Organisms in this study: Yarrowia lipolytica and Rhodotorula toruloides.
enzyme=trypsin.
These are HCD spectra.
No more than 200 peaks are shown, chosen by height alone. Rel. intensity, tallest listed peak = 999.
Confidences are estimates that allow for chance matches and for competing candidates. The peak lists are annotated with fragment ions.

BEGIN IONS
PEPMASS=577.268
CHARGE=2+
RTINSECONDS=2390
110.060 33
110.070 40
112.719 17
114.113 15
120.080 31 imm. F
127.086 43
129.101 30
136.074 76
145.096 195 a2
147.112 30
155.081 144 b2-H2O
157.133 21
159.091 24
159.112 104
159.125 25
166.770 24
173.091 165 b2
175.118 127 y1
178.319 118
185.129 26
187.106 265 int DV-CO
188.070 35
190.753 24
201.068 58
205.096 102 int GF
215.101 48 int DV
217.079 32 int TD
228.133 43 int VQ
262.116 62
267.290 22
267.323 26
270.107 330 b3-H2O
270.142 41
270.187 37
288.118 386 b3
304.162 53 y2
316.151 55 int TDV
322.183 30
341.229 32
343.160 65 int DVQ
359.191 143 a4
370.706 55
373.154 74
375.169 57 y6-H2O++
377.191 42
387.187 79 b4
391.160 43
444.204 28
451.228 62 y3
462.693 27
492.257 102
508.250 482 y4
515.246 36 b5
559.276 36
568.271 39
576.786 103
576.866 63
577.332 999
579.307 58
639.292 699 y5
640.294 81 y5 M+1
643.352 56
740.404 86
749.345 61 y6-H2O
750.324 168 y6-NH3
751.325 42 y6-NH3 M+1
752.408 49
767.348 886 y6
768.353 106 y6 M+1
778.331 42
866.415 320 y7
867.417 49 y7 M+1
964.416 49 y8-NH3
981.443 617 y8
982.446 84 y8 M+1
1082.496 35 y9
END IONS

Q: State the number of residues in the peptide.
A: Peptide length = 10 residues.

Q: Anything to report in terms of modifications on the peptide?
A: None.

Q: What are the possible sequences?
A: ATDVQMGFER
Estimated probability: 99%